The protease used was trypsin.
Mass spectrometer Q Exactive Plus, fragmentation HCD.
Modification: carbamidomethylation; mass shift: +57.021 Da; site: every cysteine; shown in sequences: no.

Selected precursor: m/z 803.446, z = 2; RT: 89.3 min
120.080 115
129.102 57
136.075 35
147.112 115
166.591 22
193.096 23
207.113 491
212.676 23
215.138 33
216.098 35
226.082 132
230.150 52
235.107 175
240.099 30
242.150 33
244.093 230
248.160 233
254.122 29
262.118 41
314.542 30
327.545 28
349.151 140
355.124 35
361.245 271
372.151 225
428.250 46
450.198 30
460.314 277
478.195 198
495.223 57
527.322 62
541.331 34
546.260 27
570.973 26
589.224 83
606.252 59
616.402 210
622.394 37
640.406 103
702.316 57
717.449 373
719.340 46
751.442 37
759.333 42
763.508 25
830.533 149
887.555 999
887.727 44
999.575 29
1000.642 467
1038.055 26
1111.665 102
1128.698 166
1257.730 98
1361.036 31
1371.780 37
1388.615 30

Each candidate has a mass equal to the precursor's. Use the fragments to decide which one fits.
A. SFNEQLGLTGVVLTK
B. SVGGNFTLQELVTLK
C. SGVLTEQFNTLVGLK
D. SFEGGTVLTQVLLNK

A
b and y ions matched in the spectrum: 17 for A, 3 for B, 1 for C and 5 for D.

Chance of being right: 99%
Assigned peaks: y9 887.56, a2 207.11, y10 1000.64, y7 717.45, y4 460.31, y3 361.25, y2 248.16, internal NE 244.09, internal NEQ 372.15, y6 616.40, b4 478.20, b2 235.11, y11 1128.70, y8 830.53, b3 349.15, internal NE-H2O 226.08, imm(F) 120.08, y1 147.11, y11-NH3 1111.67, y12 1257.73, b5-NH3 589.22, b5 606.25, b6-NH3 702.32, y1-H2O 129.10, y2-H2O 230.15, b6 719.34, b7-NH3 759.33, internal FN 262.12, y13 1371.78, internal NE-CO 216.10, internal LT 215.14, internal QL 242.15, a4 450.20